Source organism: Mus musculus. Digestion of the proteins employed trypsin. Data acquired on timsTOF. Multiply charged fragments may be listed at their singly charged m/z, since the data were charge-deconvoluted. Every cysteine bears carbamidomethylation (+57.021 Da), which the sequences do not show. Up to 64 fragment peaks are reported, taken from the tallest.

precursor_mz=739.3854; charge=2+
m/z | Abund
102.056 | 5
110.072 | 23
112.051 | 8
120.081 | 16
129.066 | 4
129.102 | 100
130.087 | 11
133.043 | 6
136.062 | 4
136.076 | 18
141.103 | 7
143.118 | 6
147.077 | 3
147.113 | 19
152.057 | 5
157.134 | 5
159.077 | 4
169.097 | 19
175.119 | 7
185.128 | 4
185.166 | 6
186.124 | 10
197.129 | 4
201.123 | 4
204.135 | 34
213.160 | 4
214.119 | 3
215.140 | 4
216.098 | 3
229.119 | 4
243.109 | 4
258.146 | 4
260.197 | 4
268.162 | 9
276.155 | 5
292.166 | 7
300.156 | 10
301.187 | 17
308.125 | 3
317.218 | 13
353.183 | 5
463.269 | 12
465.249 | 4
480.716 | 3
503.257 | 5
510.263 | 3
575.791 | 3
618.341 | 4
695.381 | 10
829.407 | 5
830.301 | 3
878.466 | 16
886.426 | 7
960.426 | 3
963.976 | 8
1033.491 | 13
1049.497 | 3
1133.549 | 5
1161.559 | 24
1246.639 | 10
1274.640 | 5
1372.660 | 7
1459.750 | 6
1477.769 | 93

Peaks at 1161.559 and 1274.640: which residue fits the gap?
Gap 113.081: leucine or isoleucine (L/I), residue mass 113.084.

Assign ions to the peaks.
147.113: y1, 204.135: y2, 317.218: y3, 575.791: y10²⁺, 213.160: b2, 829.407: b7, 886.426: b8, 1033.491: b9, 1161.559: b10, 1274.640: b11, 129.102: y1-H2O, 130.087: y1-NH3, 186.124: y2-H2O, 1133.549: y10-NH3, 185.166: a2, 1246.639: a11, 1477.769: p, 102.056: immonium E, 120.081: immonium F

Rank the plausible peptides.
#1 LVDRDTEGFQIGK: 99%

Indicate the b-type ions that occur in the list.
b2, b7, b8, b9, b10 and b11.

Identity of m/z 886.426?
m/z 886.426 is due to b8, that is, the first 8 residues (LVDRDTEG), charge 1+.

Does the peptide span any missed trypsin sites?
1 missed: after R4.